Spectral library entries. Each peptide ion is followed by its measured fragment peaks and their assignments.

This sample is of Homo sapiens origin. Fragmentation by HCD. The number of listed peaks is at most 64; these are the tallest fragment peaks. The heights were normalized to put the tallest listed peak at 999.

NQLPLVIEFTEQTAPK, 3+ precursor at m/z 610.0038
102.06 271 E immonium
120.07 49
120.08 999 F immonium
129.10 202 y1-18
130.09 116 y1-17
132.08 125
136.08 69
147.11 199 y1
171.15 123
173.13 140
183.15 227 internal-LP-28
184.07 40
185.16 46
199.14 66
201.12 50
211.15 252 internal-LP
212.10 53
215.14 123 internal-IE-28
221.13 52 internal-FT-28
226.08 215 b2-17
226.16 163 y2-18
231.12 63 internal-FT-18
235.11 133
243.11 877 b2
243.13 229 internal-IE
244.17 777 y2
249.12 74 internal-FT
263.10 143
310.21 222 internal-PLV
315.20 200 y3
324.23 41 internal-LPL
338.18 45 b3-18
339.17 73 b3-17
356.19 659 b3
360.16 53
389.74 64
395.30 53
399.24 47
416.25 205 y4
423.30 172 internal-LPLV
453.24 55 b4
544.31 60 y5
552.34 47 internal-PLVIE
566.33 172 b5
637.41 42 a6
648.37 162 b6-17
655.33 50
660.30 48
665.40 631 b6
673.35 320 y6
727.87 56
759.36 49
773.46 62
774.40 541 y7
778.48 114 b7
815.90 46
844.49 125
903.46 60 y8-18
921.47 480 y8
953.86 44
972.60 45
1032.50 125 y9-18
1050.51 313 y9
1145.59 48 y10-18
Conf.: 0.99

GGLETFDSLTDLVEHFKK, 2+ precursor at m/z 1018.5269
102.06 176 E immonium
110.07 728 H immonium
120.08 522 F immonium
129.10 999 y1-18
130.09 126 y1-17
143.12 205 internal-GL-28
147.11 162 y1
171.11 173 internal-GL
185.13 110
199.18 130
200.14 151 a3
213.09 253 internal-ET-18
215.14 133 internal-LT
221.13 335 internal-TF-28
226.12 86
228.13 675 b3
231.10 152 internal-ET
243.13 442 internal-LE
244.09 119
244.13 184
249.12 131 internal-TF
257.14 138 internal-HF-28
263.10 117 internal-FD
267.11 263 internal-EH
275.21 344 y2
276.17 205 internal-FK
284.16 93
285.14 483 internal-HF
294.15 85
300.16 101 internal-GLE
311.17 123
312.16 121
314.15 87
326.17 136
327.13 135
329.18 324 a4
330.17 136
350.13 85 internal-FDS
357.18 205 b4
364.15 169 internal-TFD
366.18 225 internal-VEH
402.20 89
413.23 251 internal-HFK
414.18 221 internal-EHF
422.28 362 y3
440.22 99 b5-18
458.22 150 b5
479.26 148 internal-LVEH
497.27 101
515.28 84
542.27 111 internal-EHFK
559.34 872 y4
688.38 360 y5
695.34 164
739.35 90
787.45 228 y6
842.40 119
900.53 207 y7
1015.56 165 y8
1016.58 85
1116.61 355 y9
1157.56 107
1316.72 155 y11
1431.73 103
Conf.: 0.99

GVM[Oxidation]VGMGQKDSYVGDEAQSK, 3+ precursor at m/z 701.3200
101.07 70 Q immonium
102.06 87 E immonium
110.07 234
112.09 28
113.07 36
115.09 28
116.07 37
120.08 158
127.05 25
127.09 32
129.07 83
129.10 999 a2
129.11 35
130.09 122 y1-17
136.08 457 Y immonium
139.09 26 b2-18
141.07 33
141.10 36
143.12 32
147.11 170 y1
153.10 28
155.08 26
157.10 166 b2
158.09 44
169.10 40
171.08 30
173.13 90
175.12 246
185.16 85
189.07 32 internal-GM
195.11 38
197.13 35
199.18 25
212.10 29
213.16 28
216.14 28 y2-18
219.12 130 internal-VM[Oxidation]-28
226.12 38
228.14 27
234.14 118 y2
240.13 176 b3-64
244.16 26
247.11 40 internal-VM[Oxidation]
262.15 26
283.14 35
289.12 29
304.13 253 b3
311.14 35
344.19 31 y3-18
345.18 44 y3-17
373.13 25 internal-GDEA
433.24 115 y4
562.28 135 y5
617.27 41
627.31 25
716.32 29 y7-18
734.33 323 y7
833.40 146 y8
872.39 26
887.40 31 b9-17
932.42 27
996.45 33
1083.50 36 y10
1198.52 42 y11
Conf.: 0.95

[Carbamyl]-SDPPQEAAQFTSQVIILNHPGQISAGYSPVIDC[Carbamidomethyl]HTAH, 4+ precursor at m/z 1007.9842
323.17 190 internal-PPQ
343.12 114 b3
355.16 95 internal-PQE
452.21 272 internal-PPQE
485.73 124
523.25 164 internal-PPQEA
525.24 695 y9(2+)
567.24 79
568.76 353 y10(2+)
584.27 82
593.28 73
594.29 111 internal-PPQEAA
625.24 165 y5
638.27 77
642.81 250
697.28 125 b6
699.36 164
709.32 80
722.35 128
740.28 243 y6
755.90 79
768.31 128 b7
853.36 272 y7
869.41 102 y16-18(2+)
894.41 72
937.98 85
942.47 155
942.72 187
942.96 119
946.72 333 y35(4+)
946.97 629 y35(4+)+i
947.22 655 y35(4+)+2i
952.43 102 y8
955.44 185 y18(2+)
975.97 89
1023.97 81 y19(2+)
1049.48 999 y9
1058.52 128
1079.05 80
1081.00 175 y20(2+)
1135.60 107
1136.11 127
1136.51 337 y10
1137.53 368 y21(2+)
1185.56 124 y22-17(2+)
1194.08 286 y22(2+)
1229.61 176 y34(3+)
1243.15 256
1250.63 407 y23(2+)
1252.09 77
1284.62 77
1300.16 173 y24(2+)
1324.68 85
1356.61 176 y12
1359.69 128
1364.69 121
1368.19 161
1407.70 136 y26(2+)
1458.22 155 y27(2+)
1514.66 98 y14
1531.79 118
1532.26 168
1532.71 104
1680.77 88
Conf.: 0.99

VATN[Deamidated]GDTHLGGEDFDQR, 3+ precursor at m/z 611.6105
101.07 73 Q immonium
102.06 83 E immonium
110.07 345 H immonium
120.08 121 F immonium
129.10 194
130.09 155
136.08 382
143.12 598 a2
147.08 58
147.11 222
159.09 117
159.11 61
170.06 130
171.11 463 b2
173.09 72 internal-AT
173.13 51
175.12 115 y1
199.18 54
201.12 86
215.14 87
217.08 61 internal-TN[Deamidated]
239.12 117 internal-TH
243.13 66
251.15 56 internal-HL
258.15 59
283.14 67 y4(2+)
286.15 67 y2-17
303.18 999 y2
320.13 50
352.16 65
461.24 73
518.26 71
526.19 56
565.28 145 y4
572.58 66
574.32 52
587.25 204
587.77 64
609.23 68
627.24 71
637.80 147 y11(2+)
639.28 78
680.30 89 y5
721.36 66
723.82 201 y13(2+)
740.33 57
755.33 64
772.83 72 y14-17(2+)
781.33 246 y14(2+)
822.85 66 y15-18(2+)
831.86 253 y15(2+)
837.37 52
858.36 51 y16-18(2+)
858.87 62
866.37 109 y7
867.37 159 y16(2+)
884.42 47
885.42 63
923.39 614 y8
938.45 48
1034.51 59
1035.50 52
1036.48 300 y9
1173.52 53
Conf.: 0.99

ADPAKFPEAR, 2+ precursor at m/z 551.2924
120.08 45 F immonium
129.10 491
130.09 144
133.06 161
136.08 354
141.07 31
141.10 88
147.11 276
169.10 120
170.06 42
175.12 87 y1
182.08 44
185.13 77
185.17 77
187.07 42 b2
187.11 77
200.14 43
201.13 129
213.12 40
215.10 46
229.12 95
239.08 72
246.16 271 y2
256.11 65
257.09 39
284.13 41 b3
297.19 100 internal-PAK
310.18 88
328.19 43
330.95 112
332.97 35
340.15 35
342.18 158
346.93 101
355.16 46 b4
364.94 39
369.19 43
370.18 35
374.21 93 y6(2+)
406.95 68
426.25 42
430.93 95
436.22 31
444.26 143 internal-PAKF
444.73 39
458.26 999 y8(2+)
472.26 475 y4
490.96 81
502.24 120
573.28 82
612.38 31
619.33 563 y5
620.32 106
644.32 201
699.42 42
747.42 279 y6
748.42 66
775.36 175
802.47 37
816.42 81
818.46 141 y7
888.44 115
915.50 141
1003.47 102
Conf.: 0.99